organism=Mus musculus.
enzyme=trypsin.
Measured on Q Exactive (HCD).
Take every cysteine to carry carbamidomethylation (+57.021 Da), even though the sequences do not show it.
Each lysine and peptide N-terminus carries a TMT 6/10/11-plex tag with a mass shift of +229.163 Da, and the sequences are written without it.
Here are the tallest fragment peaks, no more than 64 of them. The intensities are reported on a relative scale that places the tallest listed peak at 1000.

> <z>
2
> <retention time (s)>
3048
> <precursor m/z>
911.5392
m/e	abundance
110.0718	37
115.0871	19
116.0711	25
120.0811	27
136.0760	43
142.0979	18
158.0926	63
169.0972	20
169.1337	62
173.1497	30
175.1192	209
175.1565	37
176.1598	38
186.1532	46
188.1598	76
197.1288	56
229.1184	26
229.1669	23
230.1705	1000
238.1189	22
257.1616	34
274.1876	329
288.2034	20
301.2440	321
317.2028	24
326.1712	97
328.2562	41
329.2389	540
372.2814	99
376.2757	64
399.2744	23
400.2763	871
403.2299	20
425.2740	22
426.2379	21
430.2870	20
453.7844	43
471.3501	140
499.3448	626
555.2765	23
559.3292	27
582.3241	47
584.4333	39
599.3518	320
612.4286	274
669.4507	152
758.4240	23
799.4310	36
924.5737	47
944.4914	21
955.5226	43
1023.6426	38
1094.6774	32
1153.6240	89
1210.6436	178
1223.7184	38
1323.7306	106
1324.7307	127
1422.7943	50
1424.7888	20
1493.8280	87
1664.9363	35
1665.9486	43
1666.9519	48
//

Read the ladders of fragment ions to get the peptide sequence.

With m/z 911.5392 and charge 2+, the precursor has a neutral mass of 1821.064 Da.

Start at 19.018 (water plus a proton) and follow the y series from the C-terminus:
y1 175.1192: +156.1014 = R
y2 274.1876: +99.0684 = V
y3 403.2299: +129.0423 = E
y5 599.3518: +196.1219 = a gap, perhaps P + V
y7 799.4310: +200.0792 = a gap, perhaps A + E
y 955.5226: +156.0916 = a gap, perhaps R, or G + V
y 1153.6240: +198.1014 = a gap, perhaps P + T
y 1210.6436: +57.0196 = G
y 1323.7306: +113.0870 = L/I
y 1422.7943: +99.0637 = V
y 1493.8280: +71.0337 = A
Last y ion to whole peptide (MH+): 328.24 = V with the terminal +229.16

Take a proton (1.007) as the start and read the b series from the N-terminus:
b1 329.2389: +328.2316 = V with the terminal +229.16
b2 400.2763: +71.0374 = A
b3 499.3448: +99.0685 = V
b4 612.4286: +113.0838 = L/I
b5 669.4507: +57.0221 = G
b 924.5737: +255.1230 = residues left unassigned
b 1023.6426: +99.0689 = V
b 1094.6774: +71.0348 = A
b 1223.7184: +129.0410 = E

Between the cleavages of b 924.5737 and y 955.5226, by the precursor mass: 57.02 = G

What the steps support is VAVLG[198.1014 Da]GVAE[196.1219 Da]EVR; they leave the rest open. Mass does not tell L from I, so L stands for either.

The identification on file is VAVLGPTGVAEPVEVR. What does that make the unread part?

Gap 198.1014 -> PT (198.100)
Gap 196.1219 -> PV (196.121)
Peptide mass: 1821.056 Da (calculated).

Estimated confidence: 0.99
Peak labels:
  175.1192 y1+
  274.1876 y2+
  403.2299 y3+
  599.3518 y5+
  799.4310 y7+
  955.5226 y9+
  1153.6240 y11+
  1210.6436 y12+
  1323.7306 y13+
  1422.7943 y14+
  1493.8280 y15+
  329.2389 b1+
  400.2763 b2+
  499.3448 b3+
  612.4286 b4+
  669.4507 b5+
  924.5737 b8+
  1023.6426 b9+
  1094.6774 b10+
  1223.7184 b11+
  158.0926 y1-NH3+
  257.1616 y2-NH3+
  582.3241 y5-NH3+
  301.2440 a1+
  372.2814 a2+
  471.3501 a3+
  584.4333 a4+
  169.1337 internal PV-CO
  197.1288 internal PV
  229.1184 internal VE
  326.1712 internal EPV
  426.2379 internal PTGVA
  555.2765 internal PTGVAE
  230.1705 whole tag
  1324.7307 y13+ 13C